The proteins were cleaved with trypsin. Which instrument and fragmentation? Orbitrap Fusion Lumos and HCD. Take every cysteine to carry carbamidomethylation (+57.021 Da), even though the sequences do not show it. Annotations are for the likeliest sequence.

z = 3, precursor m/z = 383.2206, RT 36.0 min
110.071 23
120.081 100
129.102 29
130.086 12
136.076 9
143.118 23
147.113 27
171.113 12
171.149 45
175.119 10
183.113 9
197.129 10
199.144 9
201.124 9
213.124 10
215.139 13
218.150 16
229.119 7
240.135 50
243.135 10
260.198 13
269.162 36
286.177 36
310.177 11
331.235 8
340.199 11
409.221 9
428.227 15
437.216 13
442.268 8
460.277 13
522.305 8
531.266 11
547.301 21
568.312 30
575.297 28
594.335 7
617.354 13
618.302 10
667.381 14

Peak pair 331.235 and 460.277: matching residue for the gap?
The spacing of 129.042 matches glutamate (E), whose residue mass is 129.043.

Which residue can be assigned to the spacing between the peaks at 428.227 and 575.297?
Gap 147.070: phenylalanine (F), residue mass 147.068.

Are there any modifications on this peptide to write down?
No modifications to list.

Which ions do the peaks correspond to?
120.081  Imm-F
129.102  y1-H2O
130.086  y1-NH3
147.113  y1
201.124  y2-NH3
218.150  y2
331.235  y3
409.221  b7 2+
428.227  b4
442.268  y4-H2O
460.277  y4
547.301  a5
575.297  b5

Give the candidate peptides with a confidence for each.
1. DRVGFLEIAK (0.99)

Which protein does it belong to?
DM2 domain-containing protein (At2g14880, A0A5S9WY68), residues 125 to 134; it is shared, with other genes numbering 3.

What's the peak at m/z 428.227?
The ion observed at m/z 428.227 is b4. It represents the first 4 residues (DRVG), charge 1+.